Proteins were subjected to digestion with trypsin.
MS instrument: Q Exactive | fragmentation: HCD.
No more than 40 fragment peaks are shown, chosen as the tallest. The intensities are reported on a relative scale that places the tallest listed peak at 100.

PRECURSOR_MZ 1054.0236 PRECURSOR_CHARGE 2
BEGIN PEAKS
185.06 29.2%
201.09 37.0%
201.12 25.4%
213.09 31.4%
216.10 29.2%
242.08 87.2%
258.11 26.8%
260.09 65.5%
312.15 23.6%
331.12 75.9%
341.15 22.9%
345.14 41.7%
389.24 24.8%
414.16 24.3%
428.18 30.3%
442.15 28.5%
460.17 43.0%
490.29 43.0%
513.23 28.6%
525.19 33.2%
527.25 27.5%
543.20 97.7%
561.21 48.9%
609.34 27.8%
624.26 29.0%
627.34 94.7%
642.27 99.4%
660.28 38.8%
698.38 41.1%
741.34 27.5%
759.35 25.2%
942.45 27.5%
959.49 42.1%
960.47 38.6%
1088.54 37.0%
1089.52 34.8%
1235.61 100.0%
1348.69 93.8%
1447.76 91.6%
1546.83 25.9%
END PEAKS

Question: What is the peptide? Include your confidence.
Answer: DSGAETVVIFENFAHTLEK - secure, 99%

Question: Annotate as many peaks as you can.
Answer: y3 = 389.24, y4 = 490.29, y5 = 627.34, y6 = 698.38, y8 = 959.49, y9 = 1088.54, y10 = 1235.61, y11 = 1348.69, y12 = 1447.76, y13 = 1546.83, b3 = 260.09, b4 = 331.12, b5 = 460.17, b6 = 561.21, b7 = 660.28, b8 = 759.35, b2-H2O = 185.06, b3-H2O = 242.08, b6-H2O = 543.20, b7-H2O = 642.27, b8-H2O = 741.34, internal AE = 201.09, internal TV = 201.12, internal SGA = 216.10, internal GAE = 258.11, internal SGAE = 345.14